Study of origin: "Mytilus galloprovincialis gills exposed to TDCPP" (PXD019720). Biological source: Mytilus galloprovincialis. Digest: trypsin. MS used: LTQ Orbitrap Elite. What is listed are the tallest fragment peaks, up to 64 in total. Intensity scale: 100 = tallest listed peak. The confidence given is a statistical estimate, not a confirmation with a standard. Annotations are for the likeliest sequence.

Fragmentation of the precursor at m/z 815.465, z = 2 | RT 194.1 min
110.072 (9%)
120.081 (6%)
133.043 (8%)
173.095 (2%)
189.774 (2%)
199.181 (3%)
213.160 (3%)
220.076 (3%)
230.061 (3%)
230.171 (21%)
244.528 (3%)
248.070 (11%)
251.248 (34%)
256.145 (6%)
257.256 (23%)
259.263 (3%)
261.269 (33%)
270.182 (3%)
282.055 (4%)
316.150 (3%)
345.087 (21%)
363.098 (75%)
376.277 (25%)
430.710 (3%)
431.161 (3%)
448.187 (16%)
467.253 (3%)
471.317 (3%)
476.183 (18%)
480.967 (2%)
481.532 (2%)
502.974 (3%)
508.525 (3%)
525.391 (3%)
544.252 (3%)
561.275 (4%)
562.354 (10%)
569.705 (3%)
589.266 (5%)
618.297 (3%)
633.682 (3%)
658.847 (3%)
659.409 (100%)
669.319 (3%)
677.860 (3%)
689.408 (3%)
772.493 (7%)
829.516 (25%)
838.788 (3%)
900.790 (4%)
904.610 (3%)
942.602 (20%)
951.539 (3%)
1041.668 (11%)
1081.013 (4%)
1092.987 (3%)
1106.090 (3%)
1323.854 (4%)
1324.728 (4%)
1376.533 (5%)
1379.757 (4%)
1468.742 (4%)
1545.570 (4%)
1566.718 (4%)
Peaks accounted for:
  376.277 y1+ +K(+229.16)
  562.354 y2+ +W
  659.409 y3+ +P
  772.493 y4+ +L
  829.516 y5+ +G
  942.602 y6+ +L
  1041.668 y7+ +V
  248.070 b2+ +C(+57.02)S
  363.098 b3+ +D
  476.183 b4+ +L
  589.266 b5+ +I
  230.061 b2-H2O+
  345.087 b3-H2O+
  133.043 a1+
  220.076 a2+
  448.187 a4+
  561.275 a5+
  213.160 internal IV
  270.182 internal VLG
  316.150 internal SDL
  230.171 intact tag
Proposed peptide: C(+57.02)SDLIVLGLPWK(+229.16)
ID confidence: 99%
Not ruled out: nothing close
Theoretical neutral mass: 1628.9163 Da
Intensity explained: 63%
Cleavages seen: 10 of 11
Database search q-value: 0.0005
Neutral mass: 1628.915 Da